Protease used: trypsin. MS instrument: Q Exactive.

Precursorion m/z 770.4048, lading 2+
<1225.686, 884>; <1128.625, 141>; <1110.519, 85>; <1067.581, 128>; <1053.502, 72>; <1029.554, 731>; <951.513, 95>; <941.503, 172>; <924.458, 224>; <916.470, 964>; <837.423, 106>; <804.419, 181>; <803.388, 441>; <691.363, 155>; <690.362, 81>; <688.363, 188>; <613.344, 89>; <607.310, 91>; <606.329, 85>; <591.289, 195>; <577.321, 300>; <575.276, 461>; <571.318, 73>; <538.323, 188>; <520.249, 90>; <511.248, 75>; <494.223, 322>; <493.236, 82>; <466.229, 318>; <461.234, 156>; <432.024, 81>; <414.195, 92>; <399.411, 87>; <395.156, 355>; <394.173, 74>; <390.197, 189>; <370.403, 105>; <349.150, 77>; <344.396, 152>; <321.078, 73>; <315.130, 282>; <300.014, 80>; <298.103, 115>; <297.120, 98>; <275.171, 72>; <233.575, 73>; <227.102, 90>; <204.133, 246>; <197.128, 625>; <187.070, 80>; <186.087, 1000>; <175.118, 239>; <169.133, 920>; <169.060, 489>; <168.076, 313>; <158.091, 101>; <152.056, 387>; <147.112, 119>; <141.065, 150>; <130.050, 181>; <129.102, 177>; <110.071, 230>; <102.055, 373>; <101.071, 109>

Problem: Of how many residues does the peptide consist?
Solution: Residue count: 15.

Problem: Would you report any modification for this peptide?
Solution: No reportable modification.

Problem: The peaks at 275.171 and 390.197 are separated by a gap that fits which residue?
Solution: Between the peaks lies a gap of 115.026, matching aspartate (D), for which the residue mass is 115.027.

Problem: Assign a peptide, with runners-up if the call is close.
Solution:
* QGEPVILDINADAGK - 99%

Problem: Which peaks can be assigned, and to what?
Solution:
  101.071 a1
  102.055 immonium E
  129.102 y1-H2O
  147.112 y1
  158.091 a2
  168.076 b2-H2O
  169.060 b2-NH3
  169.133 internal-PV-CO
  186.087 b2
  187.070 internal-GE
  197.128 internal-PV
  204.133 y2
  227.102 internal-EP
  275.171 y3
  297.120 b3-H2O
  298.103 b3-NH3
  315.130 b3
  390.197 y4
  394.173 b4-H2O
  395.156 b4-NH3
  414.195 internal-DINA
  461.234 y5
  493.236 b5-H2O
  494.223 b5-NH3
  511.248 b5
  538.323 internal-PVILD
  575.276 y6
  606.329 b6-H2O
  607.310 b6-NH3
  613.344 y12++
  688.363 y7
  803.388 y8
  916.470 y9
  1029.554 y10
  1128.625 y11
  1225.686 y12